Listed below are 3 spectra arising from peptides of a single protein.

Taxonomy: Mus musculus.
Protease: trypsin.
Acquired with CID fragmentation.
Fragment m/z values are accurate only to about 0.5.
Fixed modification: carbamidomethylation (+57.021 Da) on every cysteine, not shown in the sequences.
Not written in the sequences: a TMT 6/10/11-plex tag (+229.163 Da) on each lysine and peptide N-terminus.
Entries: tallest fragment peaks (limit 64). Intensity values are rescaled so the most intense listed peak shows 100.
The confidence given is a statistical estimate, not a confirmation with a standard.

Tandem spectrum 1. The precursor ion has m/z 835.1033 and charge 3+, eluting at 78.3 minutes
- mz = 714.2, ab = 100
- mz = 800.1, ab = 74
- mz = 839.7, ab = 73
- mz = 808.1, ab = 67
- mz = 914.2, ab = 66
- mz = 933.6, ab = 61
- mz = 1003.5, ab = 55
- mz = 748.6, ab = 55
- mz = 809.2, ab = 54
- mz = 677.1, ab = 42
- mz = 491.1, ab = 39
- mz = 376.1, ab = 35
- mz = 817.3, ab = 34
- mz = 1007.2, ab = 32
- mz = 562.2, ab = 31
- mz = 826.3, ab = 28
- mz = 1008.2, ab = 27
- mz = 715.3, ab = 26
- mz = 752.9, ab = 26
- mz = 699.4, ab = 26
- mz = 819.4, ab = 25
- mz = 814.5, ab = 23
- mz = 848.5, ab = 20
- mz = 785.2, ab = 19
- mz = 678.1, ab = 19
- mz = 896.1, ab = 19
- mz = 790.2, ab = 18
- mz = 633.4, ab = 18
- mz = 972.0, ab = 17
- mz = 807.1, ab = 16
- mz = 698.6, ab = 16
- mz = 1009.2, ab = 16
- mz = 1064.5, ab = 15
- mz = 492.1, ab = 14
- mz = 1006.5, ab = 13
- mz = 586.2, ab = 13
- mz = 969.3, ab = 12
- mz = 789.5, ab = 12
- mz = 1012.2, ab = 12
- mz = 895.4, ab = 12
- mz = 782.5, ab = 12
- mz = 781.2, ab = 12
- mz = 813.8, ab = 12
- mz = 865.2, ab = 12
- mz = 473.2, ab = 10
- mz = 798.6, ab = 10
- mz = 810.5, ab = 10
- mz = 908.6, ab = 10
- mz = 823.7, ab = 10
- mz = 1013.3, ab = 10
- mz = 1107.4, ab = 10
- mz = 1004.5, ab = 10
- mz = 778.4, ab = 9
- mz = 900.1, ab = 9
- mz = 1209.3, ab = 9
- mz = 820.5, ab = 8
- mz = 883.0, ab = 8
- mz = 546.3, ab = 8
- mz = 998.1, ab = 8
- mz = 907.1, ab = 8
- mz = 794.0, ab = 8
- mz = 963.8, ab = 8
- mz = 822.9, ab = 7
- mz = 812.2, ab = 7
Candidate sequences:
* ENLQPNSPVGMVTVMDADK | high
Annotation: y1 (376.1), b2 or y2-H2O (473.2), y2 (491.1), y2 iso1 (492.1), y3 (562.2), b3 (586.2), b10 2+ (633.4), y4 (677.1), y4 iso1 (678.1), b11 2+ (698.6), b4 (714.2), b4 iso1 (715.3), b12 2+ (748.6), y5 (808.1), b14 2+ (848.5), y15 2+ (895.4), b15 2+ (914.2), b17 2+ (1007.2), y8 (1107.4)

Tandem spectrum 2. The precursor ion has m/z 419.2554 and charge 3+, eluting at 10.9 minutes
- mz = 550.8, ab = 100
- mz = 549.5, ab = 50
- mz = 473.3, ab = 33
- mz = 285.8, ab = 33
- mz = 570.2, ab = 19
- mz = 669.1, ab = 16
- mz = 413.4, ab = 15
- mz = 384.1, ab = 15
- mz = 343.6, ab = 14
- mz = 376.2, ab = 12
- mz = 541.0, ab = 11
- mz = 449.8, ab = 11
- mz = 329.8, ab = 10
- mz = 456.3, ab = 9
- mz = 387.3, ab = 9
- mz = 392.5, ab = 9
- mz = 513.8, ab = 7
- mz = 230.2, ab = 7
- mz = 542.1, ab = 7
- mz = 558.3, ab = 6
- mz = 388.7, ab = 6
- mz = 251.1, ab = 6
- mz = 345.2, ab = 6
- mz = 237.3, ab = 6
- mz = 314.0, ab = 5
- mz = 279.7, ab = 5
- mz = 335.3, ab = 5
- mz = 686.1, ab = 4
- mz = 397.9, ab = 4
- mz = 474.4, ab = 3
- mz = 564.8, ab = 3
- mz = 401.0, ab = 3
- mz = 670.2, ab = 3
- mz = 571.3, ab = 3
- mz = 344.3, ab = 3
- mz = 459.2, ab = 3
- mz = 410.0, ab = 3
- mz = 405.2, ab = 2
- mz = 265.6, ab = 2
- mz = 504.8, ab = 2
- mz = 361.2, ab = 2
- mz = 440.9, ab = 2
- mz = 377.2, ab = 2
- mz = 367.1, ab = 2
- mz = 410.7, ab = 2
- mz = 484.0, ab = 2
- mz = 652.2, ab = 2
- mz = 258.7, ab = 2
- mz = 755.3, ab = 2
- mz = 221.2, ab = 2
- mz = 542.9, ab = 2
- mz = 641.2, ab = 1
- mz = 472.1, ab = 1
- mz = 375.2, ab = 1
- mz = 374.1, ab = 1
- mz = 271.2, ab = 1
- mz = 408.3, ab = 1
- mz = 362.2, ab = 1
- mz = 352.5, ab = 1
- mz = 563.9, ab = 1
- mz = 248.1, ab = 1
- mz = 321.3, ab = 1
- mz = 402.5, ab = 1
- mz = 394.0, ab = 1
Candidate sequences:
* DRGQPPK | high
Annotation: b2 2+ (251.1), b3 2+ (279.7), y3 2+ (285.8), b4 2+ (343.6), b1 (345.2), y1 (376.2), y1 iso1 (377.2), b5 2+ (392.5), parent-H2O 3+ (413.4), b6 2+ (440.9), y6 2+ (456.3), y2 (473.3), y2 iso1 (474.4), b3 (558.3), y3 (570.2), y3 iso1 (571.3)

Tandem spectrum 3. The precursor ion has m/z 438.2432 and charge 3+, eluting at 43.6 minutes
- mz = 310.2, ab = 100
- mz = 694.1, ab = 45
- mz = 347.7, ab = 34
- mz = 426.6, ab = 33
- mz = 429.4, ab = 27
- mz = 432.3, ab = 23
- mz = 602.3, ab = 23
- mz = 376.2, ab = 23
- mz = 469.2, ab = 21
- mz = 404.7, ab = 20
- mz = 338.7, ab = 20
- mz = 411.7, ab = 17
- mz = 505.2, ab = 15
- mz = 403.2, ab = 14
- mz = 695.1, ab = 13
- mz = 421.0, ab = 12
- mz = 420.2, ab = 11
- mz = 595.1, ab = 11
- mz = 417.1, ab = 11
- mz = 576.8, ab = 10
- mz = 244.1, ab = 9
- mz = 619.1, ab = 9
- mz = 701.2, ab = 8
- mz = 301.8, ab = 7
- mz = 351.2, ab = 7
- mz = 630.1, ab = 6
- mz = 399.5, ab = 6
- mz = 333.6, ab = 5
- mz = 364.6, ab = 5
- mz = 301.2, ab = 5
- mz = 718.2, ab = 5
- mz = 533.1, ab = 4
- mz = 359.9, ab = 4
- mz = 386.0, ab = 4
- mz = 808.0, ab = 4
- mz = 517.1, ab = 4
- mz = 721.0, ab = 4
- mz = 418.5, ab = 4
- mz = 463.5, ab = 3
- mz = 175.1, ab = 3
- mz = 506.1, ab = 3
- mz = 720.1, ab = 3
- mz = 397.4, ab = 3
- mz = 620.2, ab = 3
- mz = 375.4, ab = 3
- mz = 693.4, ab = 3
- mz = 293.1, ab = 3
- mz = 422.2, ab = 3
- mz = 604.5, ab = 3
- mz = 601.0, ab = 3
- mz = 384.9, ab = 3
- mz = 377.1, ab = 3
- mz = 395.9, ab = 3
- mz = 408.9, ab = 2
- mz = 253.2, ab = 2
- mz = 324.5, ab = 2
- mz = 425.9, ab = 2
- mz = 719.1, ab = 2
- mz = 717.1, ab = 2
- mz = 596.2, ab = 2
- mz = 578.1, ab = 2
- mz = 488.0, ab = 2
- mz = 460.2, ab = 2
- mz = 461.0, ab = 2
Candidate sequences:
* YDSVNEK | high
Annotation: y3 2+ (310.2), b4-H2O 2+ (338.7), b4 2+ (347.7), y1 (376.2), y1 iso1 (377.1), y5 2+ (403.2), b5 2+ (404.7), parent-H2O 3+ (432.3), b6 2+ (469.2), y2 (505.2), y2 iso1 (506.1), b3 (595.1), b3 iso1 (596.2), y3 (619.1), y3 iso1 (620.2), b4 (694.1), b4 iso1 (695.1), y4-NH3 (701.2), y4 (718.2), y4 iso1 (719.1)

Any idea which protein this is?
Protocadherin 7 (Pcdh7, A0A0A6YY83).

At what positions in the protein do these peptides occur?
DRGQPPK (389-395), ENLQPNSPVGMVTVMDADK (650-668), YDSVNEK (964-970).

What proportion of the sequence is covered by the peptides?
In residues: 33 of 1255, or 3%.